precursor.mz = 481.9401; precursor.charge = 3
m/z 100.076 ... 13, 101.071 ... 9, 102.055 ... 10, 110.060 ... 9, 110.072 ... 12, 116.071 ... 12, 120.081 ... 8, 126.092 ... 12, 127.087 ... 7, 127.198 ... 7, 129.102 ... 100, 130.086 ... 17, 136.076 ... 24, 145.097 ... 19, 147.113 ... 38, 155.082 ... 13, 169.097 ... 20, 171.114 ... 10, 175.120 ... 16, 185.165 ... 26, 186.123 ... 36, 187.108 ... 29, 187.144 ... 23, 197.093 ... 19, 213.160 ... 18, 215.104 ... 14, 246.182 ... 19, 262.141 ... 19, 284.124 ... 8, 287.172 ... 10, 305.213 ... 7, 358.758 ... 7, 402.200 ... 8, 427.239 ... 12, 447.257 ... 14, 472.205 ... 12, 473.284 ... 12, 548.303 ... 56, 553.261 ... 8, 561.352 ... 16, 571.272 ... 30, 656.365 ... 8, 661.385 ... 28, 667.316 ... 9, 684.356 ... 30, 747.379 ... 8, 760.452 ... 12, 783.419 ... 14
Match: (ac)-KGDEVIVLTGKDK - moderate, 75%; something else - very weak, 25%
What each peak is:
| m/z | ion |
|---|---|
| 147.11 | y(1) +K |
| 262.14 | y(2) +D |
| 447.26 | y(4) +GK |
| 548.30 | y(5) +T |
| 661.39 | y(6) +L |
| 760.45 | y(7) +V |
| 171.11 | b(1) +(ac)-K |
| 472.21 | b(4) +GDE |
| 571.27 | b(5) +V |
| 684.36 | b(6) +I |
| 783.42 | b(7) +V |
| 129.10 | y(1)-H2O |
| 130.09 | y(1)-NH3 |
| 187.11 | y(3)-NH3^2+ |
| 553.26 | b(5)-H2O |
| 656.37 | a(6) |
| 287.17 | int(TGK) |
| 402.20 | int(TGKD) |
| 102.06 | imm(E) |

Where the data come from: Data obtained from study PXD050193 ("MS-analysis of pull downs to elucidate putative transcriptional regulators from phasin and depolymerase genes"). organism=Cupriavidus necator H16. Experimental condition: strain: Re2058/pCB113 (derived from H16); material: promoter pull-down eluate from crude protein extract; medium: mineral salts medium with canola oil and urea; treatment: promoter DNA pull-down. For digestion, trypsin was used. The instrument used was Q Exactive HF. Peaks come from MaxQuant's processed lists, in which most multiply charged fragments are given as 1+.